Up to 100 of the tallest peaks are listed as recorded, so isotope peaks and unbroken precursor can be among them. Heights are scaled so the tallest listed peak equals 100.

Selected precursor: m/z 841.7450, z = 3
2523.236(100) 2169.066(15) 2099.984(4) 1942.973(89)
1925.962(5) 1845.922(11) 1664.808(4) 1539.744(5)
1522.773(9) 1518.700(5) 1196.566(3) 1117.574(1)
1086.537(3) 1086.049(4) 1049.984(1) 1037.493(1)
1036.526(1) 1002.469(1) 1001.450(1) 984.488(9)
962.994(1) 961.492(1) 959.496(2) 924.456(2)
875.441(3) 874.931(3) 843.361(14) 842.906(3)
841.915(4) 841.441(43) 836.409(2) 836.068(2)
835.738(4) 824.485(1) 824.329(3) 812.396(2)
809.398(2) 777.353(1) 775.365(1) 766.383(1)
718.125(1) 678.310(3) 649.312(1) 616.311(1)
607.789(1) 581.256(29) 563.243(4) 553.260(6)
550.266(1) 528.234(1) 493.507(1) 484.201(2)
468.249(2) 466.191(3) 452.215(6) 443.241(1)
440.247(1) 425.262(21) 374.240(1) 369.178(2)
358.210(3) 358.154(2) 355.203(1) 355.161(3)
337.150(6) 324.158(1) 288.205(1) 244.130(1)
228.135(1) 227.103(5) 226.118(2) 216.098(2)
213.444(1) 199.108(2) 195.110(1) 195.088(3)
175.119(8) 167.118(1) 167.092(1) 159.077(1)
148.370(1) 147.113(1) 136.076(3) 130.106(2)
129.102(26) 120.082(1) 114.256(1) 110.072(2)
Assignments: y1 (175.119) | y2 (288.205) | y3 (425.262) | y7 (812.396) | y9 (984.488) | y11 (1196.566) | y14 (1522.773) | y16^2+ (874.931) | y17 (1845.922) | y18 (1942.973) | y20 (2169.066) | b3 (355.161) | b4 (452.215) | b5 (581.256) | b6 (678.310) | b7 (775.365) | b9 (1001.450) | b11^2+ (607.789) | b14 (1539.744) | b20^2+ (1049.984) | y18-NH3 (1925.962) | b3-H2O (337.150) | b5-H2O (563.243) | a5 (553.260) | precursor-H2O^3+ (835.738) | precursor (2523.236) | internal PE-CO (199.108) | internal PE (227.103) | internal DK (244.130) | internal PEP (324.158) | imm(H) (110.072) | precursor-H2O^3+ 13C (836.068) | precursor-H2O^3+ 13C2 (836.409)
Assignment: (-17.03)-QDKPEPPPEGRLPDATQGSDHLR (confidence 99%)
Calculated mass: 2522.2150 Da; Bonds covered: 13 of 22; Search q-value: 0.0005; Protein: L-ascorbate peroxidase (LOC100838967, I1GQU0); Location: 121-143; Taxon: Brachypodium distachyon; Neutral mass: 2522.213 Da; Residues whose order the peaks leave open: Q1-K3, P8-E9, G10-R11, P13-D14, A15-T16, Q17-D20

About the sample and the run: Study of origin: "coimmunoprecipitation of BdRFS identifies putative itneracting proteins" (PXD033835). Sampled organism(s): Brachypodium distachyon. Recorded for this sample: material: leaf; health: healthy; extract: co-immunoprecipitation eluate, in-gel trypsin digest. Digestion enzyme: trypsin. These spectra were measured on Q Exactive HF. The software merged each recognised isotope cluster into one peak at charge 1.